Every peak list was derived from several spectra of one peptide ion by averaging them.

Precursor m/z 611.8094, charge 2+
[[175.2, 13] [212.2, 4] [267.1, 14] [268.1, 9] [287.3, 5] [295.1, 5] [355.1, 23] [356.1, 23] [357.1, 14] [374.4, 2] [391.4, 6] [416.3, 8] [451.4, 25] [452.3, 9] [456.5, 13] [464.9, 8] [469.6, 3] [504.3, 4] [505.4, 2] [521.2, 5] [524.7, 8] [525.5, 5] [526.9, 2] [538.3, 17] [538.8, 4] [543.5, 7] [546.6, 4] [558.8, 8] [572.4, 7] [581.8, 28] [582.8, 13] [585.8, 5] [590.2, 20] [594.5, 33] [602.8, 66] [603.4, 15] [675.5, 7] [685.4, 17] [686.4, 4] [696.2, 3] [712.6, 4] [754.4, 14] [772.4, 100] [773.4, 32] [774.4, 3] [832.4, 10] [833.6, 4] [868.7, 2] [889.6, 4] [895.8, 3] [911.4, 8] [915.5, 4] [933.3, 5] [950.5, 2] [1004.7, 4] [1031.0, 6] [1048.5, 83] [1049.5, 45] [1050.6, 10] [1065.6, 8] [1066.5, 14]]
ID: FFRPHFTDR - 0.99
PTMs: none; Explained intensity: 59%; From protein: Quinone-dependent D-lactate dehydrogenase (dld, P06149)
Peak annotations: [(175.2, "y1"), (267.1, "a2"), (295.1, "b2"), (451.4, "b3"), (452.3, "b3 isotope"), (464.9, "y7^2"), (521.2, "y4-NH3"), (538.3, "y4"), (602.8, "p-H2O^2"), (675.5, "y5"), (685.4, "b5"), (686.4, "b5 isotope"), (754.4, "y6-H2O"), (772.4, "y6"), (773.4, "y6 isotope"), (832.4, "b6"), (833.6, "b6 isotope"), (911.4, "y7-NH3"), (915.5, "b7-H2O"), (1048.5, "b8"), (1049.5, "b8 isotope")]

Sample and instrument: The analysed material came from Escherichia coli. Fragmentation type: CID. Fragment tolerance: 0.5 m/z.